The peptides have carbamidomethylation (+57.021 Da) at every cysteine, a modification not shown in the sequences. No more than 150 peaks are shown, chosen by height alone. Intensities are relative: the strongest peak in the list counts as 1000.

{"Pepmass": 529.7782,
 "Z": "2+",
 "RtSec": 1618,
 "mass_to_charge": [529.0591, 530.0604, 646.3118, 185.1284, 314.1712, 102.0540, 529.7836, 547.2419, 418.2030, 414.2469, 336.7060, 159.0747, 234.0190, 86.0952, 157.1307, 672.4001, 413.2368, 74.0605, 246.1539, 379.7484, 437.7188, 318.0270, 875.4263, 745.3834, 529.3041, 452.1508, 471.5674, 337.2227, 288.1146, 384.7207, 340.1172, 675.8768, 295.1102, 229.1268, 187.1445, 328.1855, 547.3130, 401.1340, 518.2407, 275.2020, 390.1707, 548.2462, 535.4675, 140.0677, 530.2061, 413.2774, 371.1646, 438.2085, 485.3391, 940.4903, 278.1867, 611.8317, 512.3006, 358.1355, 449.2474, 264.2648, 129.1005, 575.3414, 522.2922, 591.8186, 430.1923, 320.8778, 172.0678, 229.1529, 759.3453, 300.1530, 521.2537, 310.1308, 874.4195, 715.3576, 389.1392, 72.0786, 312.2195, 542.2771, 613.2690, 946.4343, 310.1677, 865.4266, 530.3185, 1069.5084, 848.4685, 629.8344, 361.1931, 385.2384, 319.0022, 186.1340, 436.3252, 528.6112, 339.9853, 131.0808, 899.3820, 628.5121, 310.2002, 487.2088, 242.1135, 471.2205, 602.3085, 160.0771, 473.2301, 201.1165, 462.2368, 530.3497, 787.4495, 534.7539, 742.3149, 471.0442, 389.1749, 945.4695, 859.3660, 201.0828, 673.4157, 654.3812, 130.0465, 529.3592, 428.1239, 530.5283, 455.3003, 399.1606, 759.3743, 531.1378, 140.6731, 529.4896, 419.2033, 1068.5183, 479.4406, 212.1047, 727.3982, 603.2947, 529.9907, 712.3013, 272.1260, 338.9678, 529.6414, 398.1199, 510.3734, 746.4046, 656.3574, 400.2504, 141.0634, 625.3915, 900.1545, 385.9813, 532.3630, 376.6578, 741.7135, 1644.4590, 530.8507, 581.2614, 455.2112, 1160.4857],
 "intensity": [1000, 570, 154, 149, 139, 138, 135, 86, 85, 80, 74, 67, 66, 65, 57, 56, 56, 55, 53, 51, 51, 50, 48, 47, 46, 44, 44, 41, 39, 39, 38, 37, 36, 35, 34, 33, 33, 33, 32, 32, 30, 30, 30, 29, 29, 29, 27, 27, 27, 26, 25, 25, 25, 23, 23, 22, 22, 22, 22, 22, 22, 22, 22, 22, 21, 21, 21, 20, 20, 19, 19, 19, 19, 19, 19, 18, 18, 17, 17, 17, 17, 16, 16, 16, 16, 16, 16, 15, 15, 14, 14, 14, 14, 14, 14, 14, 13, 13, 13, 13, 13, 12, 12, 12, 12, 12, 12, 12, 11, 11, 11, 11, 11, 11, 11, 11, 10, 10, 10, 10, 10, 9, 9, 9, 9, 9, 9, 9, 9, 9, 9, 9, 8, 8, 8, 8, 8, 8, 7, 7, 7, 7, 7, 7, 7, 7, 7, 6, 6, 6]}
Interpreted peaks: 246.1539 [y2] | 418.2030 [y4] | 547.2419 [y5] | 646.3118 [y6] | 745.3834 [y7] | 874.4195 [y8] | 437.7188 [y8++] | 945.4695 [y9] | 473.2301 [y9++] | 185.1284 [b2] | 314.1712 [b3] | 413.2368 [b4] | 512.3006 [b5] | 229.1268 [y2-NH3] | 157.1307 [a2] | 521.2537 [precursor-NH3++] | 300.1530 [int. AEV] | 328.1855 [int. EVV] | 72.0786 [immonium V] | 86.0952 [immonium L/I] | 102.0540 [immonium E] | 186.1340 [b2 13C] | 419.2033 [y4 13C] | 548.2462 [y5 13C]
Peptide: LAEVVEGDAR
ID confidence: confident, 99%
Mods: none
Molecular formula: C44H75N13O17
Calculated mass: 1057.5404 Da
Mass error: +1.4 ppm
Matched intensity: 24%
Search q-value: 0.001
Source protein: Universal stress protein A-like protein (L484_001248, W9SMU1)
Observed mass: 1057.542 Da
Specificity: one end was not made by the enzyme
Residues the ladder does not order: G7-D8, A9-R10

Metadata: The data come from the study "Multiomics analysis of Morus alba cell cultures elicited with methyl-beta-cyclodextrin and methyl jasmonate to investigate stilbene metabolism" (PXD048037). The sample comes from Morus alba. Sample conditions: material: suspension culture cells; extract: total protein, phenol extraction, tryptic digest. enzyme=trypsin. Spectra from 6550 iFunnel Q-TOF LC/MS, fragmentation method CID.